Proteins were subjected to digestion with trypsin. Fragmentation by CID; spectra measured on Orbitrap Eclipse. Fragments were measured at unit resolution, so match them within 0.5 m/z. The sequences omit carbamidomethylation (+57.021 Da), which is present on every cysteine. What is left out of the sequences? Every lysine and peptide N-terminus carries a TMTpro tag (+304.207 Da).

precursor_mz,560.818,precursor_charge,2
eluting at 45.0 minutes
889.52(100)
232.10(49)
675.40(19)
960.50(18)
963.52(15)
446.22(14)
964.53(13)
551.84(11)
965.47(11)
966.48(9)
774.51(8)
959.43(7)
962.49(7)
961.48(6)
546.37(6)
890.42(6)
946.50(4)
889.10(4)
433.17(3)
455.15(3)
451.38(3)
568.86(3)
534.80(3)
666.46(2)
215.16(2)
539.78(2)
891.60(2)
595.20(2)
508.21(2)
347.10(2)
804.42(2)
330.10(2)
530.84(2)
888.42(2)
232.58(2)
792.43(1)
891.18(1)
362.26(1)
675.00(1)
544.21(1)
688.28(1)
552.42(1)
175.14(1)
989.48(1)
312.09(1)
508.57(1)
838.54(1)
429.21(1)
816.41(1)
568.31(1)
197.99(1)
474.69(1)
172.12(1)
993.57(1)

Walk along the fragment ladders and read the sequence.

The neutral mass calculated from the precursor m/z 560.818 and charge 2+ is 1119.621 Da.

b-ion series, N-terminus onward, starting at 1.007 (a proton):
b ion 433.17: +432.16 = a gap that may be Q, or A + G, after taking off the terminal +304.21 (this step gives no order)
b ion 546.37: +113.20 = L/I
b ion 675.40: +129.03 = E
b ion 774.51: +99.11 = V
b ion 889.52: +115.01 = D
b ion 946.50: +56.98 = G
MH+ less water exceeds the last b ion by 156.12, corresponding to R

What the steps support is [gap 432.16]LEVDGR; they leave the rest open. L = Leu or Ile.

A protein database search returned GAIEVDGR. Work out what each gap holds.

432.16 Da is (+304.21)-GA, whose residues add up to 432.266.
The peptide's calculated mass is 1119.621 Da.

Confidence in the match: very strong
Labelled peaks: y2 = 232.10, b2 = 433.17, y4 = 446.22, b3 = 546.37, parent-H2O++ = 551.84, b4 = 675.40, b5 = 774.51, b6 = 889.52, b6 isotope = 890.42, b7 = 946.50